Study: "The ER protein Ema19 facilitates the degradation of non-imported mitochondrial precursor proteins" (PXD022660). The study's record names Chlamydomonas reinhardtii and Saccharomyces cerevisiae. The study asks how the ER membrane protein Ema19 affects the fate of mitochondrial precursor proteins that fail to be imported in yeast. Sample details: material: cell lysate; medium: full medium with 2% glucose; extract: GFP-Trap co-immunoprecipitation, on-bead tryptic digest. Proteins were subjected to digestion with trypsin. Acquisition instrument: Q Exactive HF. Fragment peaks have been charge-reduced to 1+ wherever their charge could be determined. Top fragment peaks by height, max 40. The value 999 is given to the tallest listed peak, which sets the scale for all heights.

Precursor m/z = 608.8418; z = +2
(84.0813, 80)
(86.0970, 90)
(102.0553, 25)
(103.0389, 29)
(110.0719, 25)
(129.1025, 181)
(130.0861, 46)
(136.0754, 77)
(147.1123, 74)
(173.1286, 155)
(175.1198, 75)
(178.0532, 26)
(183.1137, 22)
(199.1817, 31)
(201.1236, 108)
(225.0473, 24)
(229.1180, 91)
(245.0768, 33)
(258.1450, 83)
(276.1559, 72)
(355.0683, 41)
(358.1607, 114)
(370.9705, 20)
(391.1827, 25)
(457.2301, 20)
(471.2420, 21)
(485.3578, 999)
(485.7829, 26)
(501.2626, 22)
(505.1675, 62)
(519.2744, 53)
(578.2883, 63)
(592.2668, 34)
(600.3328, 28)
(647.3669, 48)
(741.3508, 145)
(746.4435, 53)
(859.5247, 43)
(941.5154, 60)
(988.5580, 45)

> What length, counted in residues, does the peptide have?
Length: 10 residues.

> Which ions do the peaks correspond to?
Imm-K-NH3 at 84.0813 | Imm-L/I at 86.0970 | Imm-E at 102.0553 | y1-H2O+ at 129.1025 | y1-NH3+ at 130.0861 | y1+ at 147.1123 | a2+ at 201.1236 | b2+ at 229.1180 | y2-H2O+ at 258.1450 | y2+ at 276.1559 | b3+ at 358.1607 | y3+ at 391.1827 | internal-DELV at 457.2301 | b4+ at 471.2420 | y8-H2O++ at 485.7829 | y4-H2O+ at 501.2626 | y4+ at 519.2744 | parent-NH3++ at 600.3328 | y5+ at 647.3669 | y6+ at 746.4435 | y7+ at 859.5247 | b8+ at 941.5154 | y8+ at 988.5580

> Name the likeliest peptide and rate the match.
LDELVKKDEK (prob. 99%)

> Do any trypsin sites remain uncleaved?
2 found, after K6 and K7.

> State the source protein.
FK506-binding protein 4 (FPR4, Q06205, Saccharomyces cerevisiae), residues 224 to 233.